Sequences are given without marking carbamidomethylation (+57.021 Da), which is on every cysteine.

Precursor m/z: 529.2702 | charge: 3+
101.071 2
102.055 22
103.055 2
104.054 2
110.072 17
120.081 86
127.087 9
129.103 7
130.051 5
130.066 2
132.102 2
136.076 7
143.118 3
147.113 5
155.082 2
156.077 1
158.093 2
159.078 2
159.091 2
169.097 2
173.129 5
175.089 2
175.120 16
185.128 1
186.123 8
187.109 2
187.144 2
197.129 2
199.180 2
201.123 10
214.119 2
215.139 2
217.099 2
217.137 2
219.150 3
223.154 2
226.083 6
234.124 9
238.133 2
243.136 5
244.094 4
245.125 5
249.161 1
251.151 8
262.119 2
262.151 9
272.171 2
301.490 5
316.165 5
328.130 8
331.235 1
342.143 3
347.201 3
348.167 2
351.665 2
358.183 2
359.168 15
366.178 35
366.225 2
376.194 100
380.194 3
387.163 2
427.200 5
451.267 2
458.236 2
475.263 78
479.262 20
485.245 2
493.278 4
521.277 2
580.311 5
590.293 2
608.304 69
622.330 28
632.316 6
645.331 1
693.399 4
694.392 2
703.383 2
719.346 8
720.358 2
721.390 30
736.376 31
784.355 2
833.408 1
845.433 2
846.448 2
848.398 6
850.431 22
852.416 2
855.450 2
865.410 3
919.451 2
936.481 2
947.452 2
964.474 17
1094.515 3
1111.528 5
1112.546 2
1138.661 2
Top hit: DIHLEIENFVNSR (0.99)
Chemical formula: C69H108N20O23 | Calculated mass: 1584.7896 Da | Precursor error: -0.5 ppm | Share of listed intensity explained: 82% | Bond coverage: 10 of 12 | Organism: Gallus gallus
Ion assignments: y1 +R 175.120; y2 +S 262.151; y3 +N 376.194; y4 +V 475.263; y4++ 238.133; y5 +F 622.330; y6 +N 736.376; y7 +E 865.410; b3 +DIH 366.178; b4 +L 479.262; b5 +E 608.304; b6 +I 721.390; b7 +E 850.431; b8 +N 964.474; y1-NH3 158.093; y2-NH3 245.125; y3-H2O 358.183; y3-NH3 359.168; y4-NH3 458.236; y6-NH3 719.346; y7-NH3 848.398; b3-H2O 348.167; b5-H2O 590.293; b6-H2O 703.383; b8-NH3 947.452; b9-NH3 1094.515; a2 201.123; a4 451.267; a5 580.311; a8 936.481; VN-CO internal 186.123; VN internal 214.119; LE-CO internal 215.139; IH-CO internal 223.154; EN-H2O internal 226.083; NF-CO internal 234.124; LE internal 243.136; EN internal 244.094; IH internal 251.151; NF internal 262.119; HLE internal 380.194; IHLE internal 493.278; E immonium 102.055; H immonium 110.072; F immonium 120.081

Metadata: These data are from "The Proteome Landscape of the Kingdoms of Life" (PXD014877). Sample conditions: organism: Gallus gallus; fraction: high-pH fraction 7. For digestion, trypsin was used. The peptide ions were fragmented by HCD; the mass spectrometer was Q Exactive.